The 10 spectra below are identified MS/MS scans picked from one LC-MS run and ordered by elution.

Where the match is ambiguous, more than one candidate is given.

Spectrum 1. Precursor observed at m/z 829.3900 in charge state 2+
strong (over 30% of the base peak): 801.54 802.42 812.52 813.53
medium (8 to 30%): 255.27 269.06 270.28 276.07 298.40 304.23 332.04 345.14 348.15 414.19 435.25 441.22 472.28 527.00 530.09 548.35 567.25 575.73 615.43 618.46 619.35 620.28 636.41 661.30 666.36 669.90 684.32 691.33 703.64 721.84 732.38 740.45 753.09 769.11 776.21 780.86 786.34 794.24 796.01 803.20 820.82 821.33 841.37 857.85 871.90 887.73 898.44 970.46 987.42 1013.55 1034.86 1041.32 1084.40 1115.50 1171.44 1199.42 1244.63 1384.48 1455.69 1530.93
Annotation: y4+ 332.04, y8++ 345.14, b4+ 414.19, y7+ 618.46, b8+ 898.44, y12+ 1115.50, y13+ 1244.63
Likeliest peptide: GRAEEEEPAAASQGAGK
Estimated probability: 0.90
Calculated monoisotopic mass: 1656.7703 Da; Intensity explained: 9%; From protein: Centrosomal protein of 19 kDa (AB1Y20_022520, A0AB34JI83); Residues: 297-313; Species: Prymnesium parvum

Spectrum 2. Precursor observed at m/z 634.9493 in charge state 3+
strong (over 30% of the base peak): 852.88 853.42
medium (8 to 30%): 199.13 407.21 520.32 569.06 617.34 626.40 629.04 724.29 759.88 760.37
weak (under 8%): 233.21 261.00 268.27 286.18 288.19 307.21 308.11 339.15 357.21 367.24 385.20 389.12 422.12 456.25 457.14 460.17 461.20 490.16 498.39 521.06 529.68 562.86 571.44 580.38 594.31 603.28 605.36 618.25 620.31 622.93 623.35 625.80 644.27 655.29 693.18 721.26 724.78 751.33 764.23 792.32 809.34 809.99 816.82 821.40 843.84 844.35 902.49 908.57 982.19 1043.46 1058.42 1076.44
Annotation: b2+ 199.13, b3-H2O+ 268.27, b3+ 286.18, b4-H2O+ 367.24, b5+ 456.25, y17+++ 569.06, y5+ 594.31, precursor-H2O+++ 629.04, y13++ 644.27, y14++ 724.29, y15++ 759.88, y16++ 809.34, y8+ 821.40, y17++ 852.88, y18++ 902.49, y9+ 908.57
Likeliest peptide: VVSVAC[+57.0215]GANHSGAVC[+57.0215]DDGK
Estimated probability: 0.99
Calculated monoisotopic mass: 1901.8360 Da; Intensity explained: 44%; From protein: Ras-GAP domain-containing protein (AB1Y20_012070, A0AB34IN32); Residues: 812-830; Species: Prymnesium parvum

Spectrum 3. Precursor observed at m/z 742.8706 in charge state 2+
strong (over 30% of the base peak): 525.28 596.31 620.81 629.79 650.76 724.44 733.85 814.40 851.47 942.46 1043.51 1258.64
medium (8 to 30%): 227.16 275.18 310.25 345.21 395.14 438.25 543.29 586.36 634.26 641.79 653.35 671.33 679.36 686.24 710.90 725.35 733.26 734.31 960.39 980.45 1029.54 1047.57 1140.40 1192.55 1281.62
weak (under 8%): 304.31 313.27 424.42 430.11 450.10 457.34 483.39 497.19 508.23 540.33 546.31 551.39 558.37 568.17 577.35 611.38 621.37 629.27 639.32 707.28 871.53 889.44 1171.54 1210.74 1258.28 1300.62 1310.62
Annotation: b2+ 227.16, y3+ 275.18, y4+ 438.25, y5-NH3+ 508.23, y5+ 525.28, b5+ 543.29, y11-H2O++ 577.35, y11++ 586.36, y6+ 596.31, y12-H2O++ 620.81, y12++ 629.79, b6-H2O+ 653.35, b6+ 671.33, y13++ 686.24, b7-H2O+ 724.44, precursor-H2O++ 733.85, y8+ 814.40, b8-H2O+ 871.53, b8+ 889.44, y9+ 942.46, b9+ 960.39, b10-H2O+ 1029.54, y10+ 1043.51, b10+ 1047.57, y11+ 1171.54, b11-H2O+ 1192.55, b11+ 1210.74, y12+ 1258.64, b12+ 1281.62, a13+ 1310.62
Likeliest peptide: ILSQTQAM[+15.9949]ASYAGK
Estimated probability: 0.99
Calculated monoisotopic mass: 1483.7341 Da; Intensity explained: 67%; From protein: Glutathione transferase (AB1Y20_017366, A0AB34JK07); Residues: 95-108; Species: Prymnesium parvum

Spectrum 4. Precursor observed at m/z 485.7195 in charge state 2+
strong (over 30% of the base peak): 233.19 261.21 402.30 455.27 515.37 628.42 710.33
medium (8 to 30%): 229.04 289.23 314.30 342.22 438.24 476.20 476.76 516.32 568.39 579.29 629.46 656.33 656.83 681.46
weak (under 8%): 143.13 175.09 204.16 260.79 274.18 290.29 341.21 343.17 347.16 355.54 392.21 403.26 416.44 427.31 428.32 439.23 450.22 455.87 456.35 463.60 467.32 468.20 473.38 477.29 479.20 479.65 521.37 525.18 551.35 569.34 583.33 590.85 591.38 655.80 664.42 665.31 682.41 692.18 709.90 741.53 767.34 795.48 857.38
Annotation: y2+ 204.16, a2+ 233.19, b2+ 261.21, b3+ 392.21, y4+ 450.22, precursor-H2O++ 476.76, b4+ 521.37, y5+ 579.29, y6+ 710.33, b6+ 767.34, y7+ 857.38
Likeliest peptide: LFMEMDGK
Estimated probability: 0.98
Calculated monoisotopic mass: 969.4300 Da; Intensity explained: 33%; From protein: Serine/threonine protein phosphatase 2A regulatory subunit (AB1Y20_015384, A0AB34K0Q9); Residues: 445-452; Species: Prymnesium parvum

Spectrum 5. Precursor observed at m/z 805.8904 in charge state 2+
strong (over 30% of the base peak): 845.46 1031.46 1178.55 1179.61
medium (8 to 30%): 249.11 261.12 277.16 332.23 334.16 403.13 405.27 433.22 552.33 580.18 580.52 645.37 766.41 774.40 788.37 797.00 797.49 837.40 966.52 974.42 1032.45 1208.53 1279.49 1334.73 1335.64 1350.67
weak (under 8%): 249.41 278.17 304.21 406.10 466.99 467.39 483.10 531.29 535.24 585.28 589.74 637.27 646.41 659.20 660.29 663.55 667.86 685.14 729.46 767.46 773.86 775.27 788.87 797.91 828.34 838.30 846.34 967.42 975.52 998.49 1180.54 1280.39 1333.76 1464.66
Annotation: a2+ 249.11, y2+ 261.12, b2+ 277.16, y3+ 332.23, b3+ 334.16, y4+ 403.13, a4+ 405.27, b4+ 433.22, y5+ 531.29, a5+ 552.33, b5+ 580.18, y11++ 589.74, b6+ 637.27, y6+ 645.37, y6+ M+1 646.41, y13++ 667.86, b7+ 766.41, b7+ M+1 767.46, y7+ 774.40, y7+ M+1 775.27, precursor-H2O++ 797.00, y8-NH3+ 828.34, b8+ 837.40, b8+ M+1 838.30, y8+ 845.46, y8+ M+1 846.34, b9+ 966.52, b9+ M+1 967.42, y9+ 974.42, y9+ M+1 975.52, y10+ 1031.46, y10+ M+1 1032.45, y11+ 1178.55, y11+ M+1 1179.61, b11+ 1208.53, b12+ 1279.49, b12+ M+1 1280.39, b13-NH3+ 1333.76, y13+ 1334.73, y13+ M+1 1335.64, b13+ 1350.67, b14+ 1464.66
Likeliest peptide: YIGVFGEAENQAANK
Estimated probability: 0.99
Calculated monoisotopic mass: 1609.7736 Da; Intensity explained: 86%; From protein: Heme-binding protein 2 (AB1Y20_015529, A0AB34K0H8); Residues: 59-73; Species: Prymnesium parvum

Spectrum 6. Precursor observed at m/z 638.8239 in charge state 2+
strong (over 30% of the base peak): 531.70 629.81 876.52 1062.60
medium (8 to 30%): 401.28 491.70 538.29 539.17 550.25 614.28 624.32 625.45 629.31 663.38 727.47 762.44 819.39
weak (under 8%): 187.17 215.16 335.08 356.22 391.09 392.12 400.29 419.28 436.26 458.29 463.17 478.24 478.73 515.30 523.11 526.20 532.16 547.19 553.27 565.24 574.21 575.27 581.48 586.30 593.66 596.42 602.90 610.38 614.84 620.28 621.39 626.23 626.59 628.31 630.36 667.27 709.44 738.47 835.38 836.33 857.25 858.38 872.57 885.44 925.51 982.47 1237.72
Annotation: a2+ 187.17, b2+ 215.16, y2+ 335.08, b3+ 401.28, y3-NH3+ 419.28, y3+ 436.26, b4+ 458.29, b5+ 515.30, y9++ 531.70, y4+ 550.25, b6-H2O+ 596.42, b6+ 614.28, precursor-H2O++ 629.81, y5+ 663.38, b7-H2O+ 709.44, b7+ 727.47, y6+ 762.44, y7+ 819.39, y8-H2O+ 858.38, y8+ 876.52, b9-NH3+ 925.51, y9+ 1062.60
Likeliest peptide: TLWGGVINTC[+57.0215]R
Estimated probability: 0.99
Calculated monoisotopic mass: 1275.6394 Da; Intensity explained: 60%; From protein: Autophagy-related protein 9 (AB1Y20_008658, A0AB34ITV7); Residues: 180-190; Species: Prymnesium parvum

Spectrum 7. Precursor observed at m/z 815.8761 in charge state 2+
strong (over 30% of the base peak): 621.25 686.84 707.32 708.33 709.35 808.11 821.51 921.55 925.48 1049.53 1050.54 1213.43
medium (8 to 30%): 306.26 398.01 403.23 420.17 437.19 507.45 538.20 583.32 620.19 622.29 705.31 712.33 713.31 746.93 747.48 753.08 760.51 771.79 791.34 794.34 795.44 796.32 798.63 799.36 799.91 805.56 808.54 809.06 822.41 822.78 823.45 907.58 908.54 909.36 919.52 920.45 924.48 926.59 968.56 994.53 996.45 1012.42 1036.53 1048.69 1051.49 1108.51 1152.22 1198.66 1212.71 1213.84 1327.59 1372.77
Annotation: y2+ 306.26, b4-NH3+ 403.23, b4+ 420.17, b5+ 583.32, y5+ 620.19, y6+ 707.32, b6+ 712.33, b7-NH3+ 794.34, y8+ 919.52, b8+ 924.48, b9-NH3+ 994.53, y9+ 1048.69, b10-NH3+ 1108.51
Likeliest peptide: YANAYEVLSNAEMR
Estimated probability: 0.90
Calculated monoisotopic mass: 1629.7457 Da; Intensity explained: 18%; From protein: J domain-containing protein (AB1Y20_016849, A0AB34IDJ8); Residues: 93-106; Species: Prymnesium parvum

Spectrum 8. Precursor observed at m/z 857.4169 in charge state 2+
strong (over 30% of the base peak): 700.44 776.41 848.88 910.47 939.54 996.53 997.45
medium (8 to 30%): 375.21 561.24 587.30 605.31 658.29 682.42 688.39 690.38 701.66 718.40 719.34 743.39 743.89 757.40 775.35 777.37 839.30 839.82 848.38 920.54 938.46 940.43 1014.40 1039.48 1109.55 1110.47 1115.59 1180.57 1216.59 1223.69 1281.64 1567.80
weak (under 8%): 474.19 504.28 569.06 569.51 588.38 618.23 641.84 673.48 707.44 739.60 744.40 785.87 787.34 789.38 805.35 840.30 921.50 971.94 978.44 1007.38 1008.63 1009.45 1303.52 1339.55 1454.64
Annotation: y3+ 375.21, y4+ 504.28, b6-H2O+ 587.30, b6-H2O+ M+1 588.38, b6+ 605.31, y5+ 618.23, a7+ 690.38, b7-H2O+ 700.44, b7+ 718.40, y6+ 719.34, b8-H2O+ 757.40, b8+ 775.35, y7+ 776.41, y7+ M+1 777.37, precursor-H2O++ 848.88, a9+ 910.47, b9-H2O+ 920.54, b9+ 938.46, y8+ 939.54, y8+ M+1 940.43, y9-H2O+ 978.44, y9+ 996.53, y9+ M+1 997.45, y10+ 1109.55, y11+ 1180.57, y12+ 1281.64, b13+ 1339.55, b14+ 1454.64, b15+ 1567.80
Likeliest peptide: STLMTALGYGTNEDIK
Estimated probability: 0.99
Calculated monoisotopic mass: 1712.8291 Da; Intensity explained: 62%; From protein: ATP-dependent transporter ycf16 (AB1Y20_014080, A0AB34IGX6); Residues: 46-61; Species: Prymnesium parvum

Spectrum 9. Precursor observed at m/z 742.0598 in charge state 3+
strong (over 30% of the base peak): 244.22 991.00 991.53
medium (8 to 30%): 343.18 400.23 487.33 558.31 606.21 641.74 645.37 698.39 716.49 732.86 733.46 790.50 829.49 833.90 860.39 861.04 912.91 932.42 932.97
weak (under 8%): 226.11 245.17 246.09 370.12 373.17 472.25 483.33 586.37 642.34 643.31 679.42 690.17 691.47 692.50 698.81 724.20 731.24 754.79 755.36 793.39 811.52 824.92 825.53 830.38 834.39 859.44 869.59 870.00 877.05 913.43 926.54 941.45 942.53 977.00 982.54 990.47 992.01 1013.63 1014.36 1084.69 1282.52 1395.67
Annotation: y2-H2O+ 226.11, y2+ 244.22, y3+ 343.18, b3+ 373.17, y4+ 400.23, b4+ 472.25, y5+ 487.33, y6+ 558.31, b12++ 606.21, b6+ 643.31, y7+ 645.37, b14++ or y8-H2O+ 698.39, y8+ 716.49, b16++ 790.50, b8-H2O+ 793.39, b17-H2O++ 824.92, y9+ 829.49, y9+ M+1 830.38, b17++ 833.90, b18-H2O++ 860.39, b18++ 869.59, y19++ 877.05, b19++ 912.91, y20++ 926.54, b20-H2O++ 932.42, b20++ 941.45, b21++ 991.00, y11+ 1013.63, y12+ 1084.69, b13+ 1282.52, b14+ 1395.67
Likeliest peptide: C[+57.0215]LVVGNPANTNAAILASASGVPK
Estimated probability: 0.99
Calculated monoisotopic mass: 2223.1682 Da; Intensity explained: 70%; From protein: Malate dehydrogenase (AB1Y20_012876, A0AB34IM00); Residues: 127-149; Species: Prymnesium parvum

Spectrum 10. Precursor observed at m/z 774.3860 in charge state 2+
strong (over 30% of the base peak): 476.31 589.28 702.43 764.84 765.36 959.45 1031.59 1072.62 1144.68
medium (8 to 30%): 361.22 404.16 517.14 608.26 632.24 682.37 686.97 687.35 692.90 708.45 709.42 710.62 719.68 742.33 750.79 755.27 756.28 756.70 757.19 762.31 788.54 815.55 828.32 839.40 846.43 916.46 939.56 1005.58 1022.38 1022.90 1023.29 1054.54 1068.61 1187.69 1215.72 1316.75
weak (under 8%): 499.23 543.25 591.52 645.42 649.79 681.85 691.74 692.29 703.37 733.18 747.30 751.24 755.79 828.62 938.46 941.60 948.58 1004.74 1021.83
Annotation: y3+ 361.22, b4+ 404.16, y4+ 476.31, b5-H2O+ 499.23, b5+ 517.14, y5+ 589.28, b6+ 632.24, y6+ 702.43, y6+ M+1 703.37, precursor-H2O++ 765.36, y7+ 815.55, b8+ 846.43, y8+ 916.46, b9-H2O+ 941.60, b9+ 959.45, y9+ 1031.59, b10-H2O+ 1054.54, b10+ 1072.62, y10+ 1144.68, b11+ 1187.69, y11+ 1215.72, y12+ 1316.75
Likeliest peptide: AC[+57.0215]TALDTLLLDGER
Estimated probability: 0.99
Calculated monoisotopic mass: 1546.7661 Da; Intensity explained: 59%; From protein: Uncharacterized protein (AB1Y20_022196, A0AB34JHP2); Residues: 130-143; Species: Prymnesium parvum

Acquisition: The specimen is from Prymnesium parvum. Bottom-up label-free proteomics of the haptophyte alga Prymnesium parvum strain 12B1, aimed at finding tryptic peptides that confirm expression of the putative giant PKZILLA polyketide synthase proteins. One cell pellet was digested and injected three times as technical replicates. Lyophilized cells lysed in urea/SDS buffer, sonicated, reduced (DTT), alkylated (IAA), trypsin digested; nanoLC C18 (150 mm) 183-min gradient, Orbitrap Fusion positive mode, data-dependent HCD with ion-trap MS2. Sample conditions: strain: 12B1; material: lyophilized cell pellet; extract: tryptic peptides (urea/SDS lysate). Digestion was done with trypsin. Instrument: Orbitrap Fusion; fragmentation: CID. Fragment tolerance: 0.5 m/z.